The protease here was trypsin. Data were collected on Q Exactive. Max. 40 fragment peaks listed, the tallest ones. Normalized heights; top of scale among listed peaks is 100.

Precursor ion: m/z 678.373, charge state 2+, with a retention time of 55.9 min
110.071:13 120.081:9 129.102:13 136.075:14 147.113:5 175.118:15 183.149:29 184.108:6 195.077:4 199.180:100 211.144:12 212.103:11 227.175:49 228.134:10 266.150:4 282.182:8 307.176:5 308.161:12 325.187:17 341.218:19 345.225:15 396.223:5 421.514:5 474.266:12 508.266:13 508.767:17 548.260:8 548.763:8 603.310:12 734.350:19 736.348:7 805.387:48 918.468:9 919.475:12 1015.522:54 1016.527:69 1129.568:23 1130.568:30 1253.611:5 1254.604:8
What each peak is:
  175.118 y1 +R
  345.225 y3 +GL
  474.266 y4 +E
  603.310 y5 +E
  734.350 y6 +M
  805.387 y7 +A
  918.468 y8 +I
  1015.522 y9 +P
  508.266 y9 2+
  1129.568 y10 +N
  227.175 b2 +LI
  341.218 b3 +N
  199.180 a2
  183.149 int(PI-CO)
  184.108 int(NP-CO)
  211.144 int(PI)
  212.103 int(NP)
  228.134 int(IN)
  282.182 int(PIA)
  325.187 int(INP)
  396.223 int(NPIA)
  1016.527 y9 13C
  1130.568 y10 13C
Likeliest peptide: LINPIAMEEGLR
Match confidence: very high
Formula: C59H102N16O18S
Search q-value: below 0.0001
Residues whose order the peaks leave open: G10-L11